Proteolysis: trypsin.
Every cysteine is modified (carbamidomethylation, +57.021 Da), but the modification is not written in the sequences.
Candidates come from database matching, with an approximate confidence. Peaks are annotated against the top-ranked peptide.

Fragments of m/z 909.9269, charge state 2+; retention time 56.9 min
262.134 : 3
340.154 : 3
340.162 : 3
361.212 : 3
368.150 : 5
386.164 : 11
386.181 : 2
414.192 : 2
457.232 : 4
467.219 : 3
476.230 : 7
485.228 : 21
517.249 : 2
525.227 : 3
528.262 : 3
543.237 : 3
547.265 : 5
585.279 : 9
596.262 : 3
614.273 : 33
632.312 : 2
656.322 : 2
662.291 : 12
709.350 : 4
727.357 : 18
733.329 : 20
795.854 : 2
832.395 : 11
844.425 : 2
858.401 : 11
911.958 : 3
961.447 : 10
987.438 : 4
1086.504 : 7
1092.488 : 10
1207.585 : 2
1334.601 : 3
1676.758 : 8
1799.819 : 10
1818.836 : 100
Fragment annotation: 262.134 -> y2 +DK; 361.212 -> y3 +V; 476.230 -> y4 +D; 547.265 -> y5 +A; 662.291 -> y6 +D; 733.329 -> y7 +A; 832.395 -> y8 +V; 961.447 -> y9 +E; 1092.488 -> y10 +M; 1334.601 -> y12 +EI; 1676.758 -> y16; 386.164 -> b5; 485.228 -> b6 +V; 614.273 -> b7 +E; 727.357 -> b8 +I; 858.401 -> b9 +M; 987.438 -> b10 +E; 1086.504 -> b11 +V; 368.150 -> b5-H2O; 467.219 -> b6-H2O; 596.262 -> b7-H2O; 709.350 -> b8-H2O; 1818.836 -> parent
Best hit: AAGADVEIMEVADADVDK, probability 0.99
Mods: none; Monoisotopic mass: 1817.8353 Da; Precursor mass error: +2.2 ppm; Cleavages seen: 13 of 17; Neutral mass: 1817.839 Da; Stretches of unproven order: G3-D5, D17-K18